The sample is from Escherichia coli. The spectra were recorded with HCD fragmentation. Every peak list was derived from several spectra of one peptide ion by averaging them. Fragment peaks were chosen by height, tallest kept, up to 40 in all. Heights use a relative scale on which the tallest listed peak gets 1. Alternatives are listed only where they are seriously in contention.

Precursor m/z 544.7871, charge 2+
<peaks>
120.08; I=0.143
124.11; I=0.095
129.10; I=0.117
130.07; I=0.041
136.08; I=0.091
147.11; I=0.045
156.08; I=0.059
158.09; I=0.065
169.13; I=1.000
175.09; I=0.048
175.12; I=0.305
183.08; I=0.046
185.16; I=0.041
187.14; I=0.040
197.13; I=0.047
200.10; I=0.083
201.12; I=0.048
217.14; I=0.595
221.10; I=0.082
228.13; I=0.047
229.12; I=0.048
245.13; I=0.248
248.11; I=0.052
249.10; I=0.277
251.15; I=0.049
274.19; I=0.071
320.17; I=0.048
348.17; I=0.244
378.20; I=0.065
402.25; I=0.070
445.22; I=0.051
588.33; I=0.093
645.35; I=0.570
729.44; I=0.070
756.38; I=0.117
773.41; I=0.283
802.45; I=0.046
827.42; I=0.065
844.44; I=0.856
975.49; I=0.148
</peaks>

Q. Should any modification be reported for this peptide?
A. No modifications to list.

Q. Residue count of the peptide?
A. Peptide length = 9 residues.

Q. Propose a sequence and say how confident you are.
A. LMAQGWQVR
Conf.: near certain, 99%

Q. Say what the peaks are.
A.
ion	m/z
y1-NH3	158.09
y1	175.12
int AQ	200.10
a2	217.14
int QV	228.13
b2	245.13
y2	274.19
y3	402.25
y4	588.33
y5	645.35
y6-NH3	756.38
y6	773.41
y7-NH3	827.42
y7	844.44
y8	975.49

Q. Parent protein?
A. UDP-N-acetylglucosamine--N-acetylmuramyl-(pentapeptide) pyrophosphoryl-undecaprenol N-acetylglucosamine transferase (murG, P17443), residues 29 to 37.